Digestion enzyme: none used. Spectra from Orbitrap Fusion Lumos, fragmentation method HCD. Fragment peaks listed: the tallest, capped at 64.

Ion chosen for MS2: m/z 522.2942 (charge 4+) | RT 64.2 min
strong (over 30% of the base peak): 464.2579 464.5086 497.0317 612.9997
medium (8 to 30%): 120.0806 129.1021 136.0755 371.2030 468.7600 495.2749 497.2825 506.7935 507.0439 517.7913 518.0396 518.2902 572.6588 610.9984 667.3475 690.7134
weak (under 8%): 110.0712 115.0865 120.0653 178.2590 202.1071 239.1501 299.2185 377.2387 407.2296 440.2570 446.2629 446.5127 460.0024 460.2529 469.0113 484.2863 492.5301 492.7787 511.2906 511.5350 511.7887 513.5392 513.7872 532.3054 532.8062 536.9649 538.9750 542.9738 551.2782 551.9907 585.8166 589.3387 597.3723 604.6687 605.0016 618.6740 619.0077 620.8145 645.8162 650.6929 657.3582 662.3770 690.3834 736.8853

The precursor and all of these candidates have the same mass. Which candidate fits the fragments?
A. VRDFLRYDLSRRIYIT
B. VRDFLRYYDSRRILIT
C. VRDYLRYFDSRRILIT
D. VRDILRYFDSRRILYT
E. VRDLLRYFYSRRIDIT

The peptide is VRDLLRYFYSRRIDIT (E).

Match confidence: 0.99
Marked peaks: 120.0653 -> y1, 120.0806 -> b2-NH3^2+, 136.0755 -> Y immonium, 239.1501 -> b2-NH3, 371.2030 -> b3, 377.2387 -> b6^2+, 484.2863 -> b4, 517.7913 -> prec-H2O^4+, 518.0396 -> prec-NH3^4+, 518.2902 -> prec-NH3^4+ M+1, 532.3054 -> b8^2+, 532.8062 -> b8^2+ M+1, 572.6588 -> y13^3+, 585.8166 -> y9^2+, 597.3723 -> b5, 610.9984 -> y14^3+, 618.6740 -> b14^3+, 619.0077 -> b14^3+ M+1, 657.3582 -> b10^2+, 667.3475 -> y10^2+, 736.8853 -> y11-NH3^2+